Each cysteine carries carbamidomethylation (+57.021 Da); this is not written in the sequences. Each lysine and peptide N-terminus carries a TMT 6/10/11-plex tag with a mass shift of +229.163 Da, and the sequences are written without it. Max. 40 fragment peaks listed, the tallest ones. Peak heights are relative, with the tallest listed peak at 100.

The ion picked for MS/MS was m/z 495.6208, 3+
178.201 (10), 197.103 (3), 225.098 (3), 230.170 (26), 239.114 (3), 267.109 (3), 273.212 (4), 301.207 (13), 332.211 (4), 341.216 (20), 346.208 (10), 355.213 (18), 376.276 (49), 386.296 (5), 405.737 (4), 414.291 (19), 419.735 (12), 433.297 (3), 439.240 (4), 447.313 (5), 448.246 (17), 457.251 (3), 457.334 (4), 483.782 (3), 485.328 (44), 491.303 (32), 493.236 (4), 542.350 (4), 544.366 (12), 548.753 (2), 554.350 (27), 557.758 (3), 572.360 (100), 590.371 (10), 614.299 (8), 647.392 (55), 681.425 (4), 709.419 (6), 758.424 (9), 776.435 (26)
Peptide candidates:
#1 AIASHEGVDK 99%
PTMs: only the fixed ones; Elemental formula: C59[13C]8H111N15[15N]2O20; Mass error: +0.4 ppm; Share of listed intensity explained: 88%; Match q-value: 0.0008; Measured neutral mass: 1483.841 Da; Peptide ends: one end was not made by the enzyme
Peak identities:
- internal-SH-CO, 197.10
- internal-SH, 225.10
- intact tag, 230.17
- internal-HE-CO, 239.11
- internal-HE, 267.11
- a1, 273.21
- b1, 301.21
- b5-H2O++, 346.21
- b5++, 355.21
- y1, 376.28
- a2, 386.30
- b2, 414.29
- b6++, 419.74
- b7-H2O++, 439.24
- b7++, 448.25
- y6++, 457.25
- a3, 457.33
- b3, 485.33
- y2, 491.30
- a4, 544.37
- b4-H2O, 554.35
- b4, 572.36
- y3, 590.37
- y4, 647.39
- a5, 681.43
- b5, 709.42
- y5-H2O, 758.42
- y5, 776.44

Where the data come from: Organism of origin: Mus musculus. Conditions of this sample: run type: fraction series; material: liver; genotype: Hlcs floxed; time: 24 h fasted; tmt mix: eGFP-injected control and iCre-injected Hlcs liver knockout; fraction: 13. Cleavage enzyme: trypsin. How were the spectra acquired? On Orbitrap Fusion Lumos, using HCD.